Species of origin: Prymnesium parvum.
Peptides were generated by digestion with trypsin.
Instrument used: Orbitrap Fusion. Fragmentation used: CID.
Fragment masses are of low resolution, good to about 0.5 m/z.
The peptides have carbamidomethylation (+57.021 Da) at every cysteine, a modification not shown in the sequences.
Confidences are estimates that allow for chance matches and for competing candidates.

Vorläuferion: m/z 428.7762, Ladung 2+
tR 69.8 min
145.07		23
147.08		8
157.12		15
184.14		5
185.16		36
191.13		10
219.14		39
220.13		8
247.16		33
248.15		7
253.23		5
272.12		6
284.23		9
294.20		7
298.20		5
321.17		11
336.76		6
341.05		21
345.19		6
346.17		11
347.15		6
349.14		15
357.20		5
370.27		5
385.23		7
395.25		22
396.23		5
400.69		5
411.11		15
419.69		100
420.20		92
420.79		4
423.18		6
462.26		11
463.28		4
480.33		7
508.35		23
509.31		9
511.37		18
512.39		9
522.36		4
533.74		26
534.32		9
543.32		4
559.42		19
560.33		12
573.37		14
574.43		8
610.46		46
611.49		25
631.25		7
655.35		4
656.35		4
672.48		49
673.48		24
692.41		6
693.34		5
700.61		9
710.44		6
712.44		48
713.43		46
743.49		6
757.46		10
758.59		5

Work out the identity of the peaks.
  147.08 y1 +K
  345.19 y3 +PT
  559.42 y5 +TL
  672.48 y6 +I
  336.76 y6(2+)
  743.49 y7 +A
  185.16 b2 +LA
  298.20 b3 +I
  710.44 b7
  655.35 y6-17
  692.41 b7-18
  157.12 a2
  419.69 p-18(2+)
  673.48 y6 iso1

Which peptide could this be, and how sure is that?
LAITLPTK
Conf.: 0.98

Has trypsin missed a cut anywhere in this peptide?
The peptide contains none.

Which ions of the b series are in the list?
b2, b3 and b7.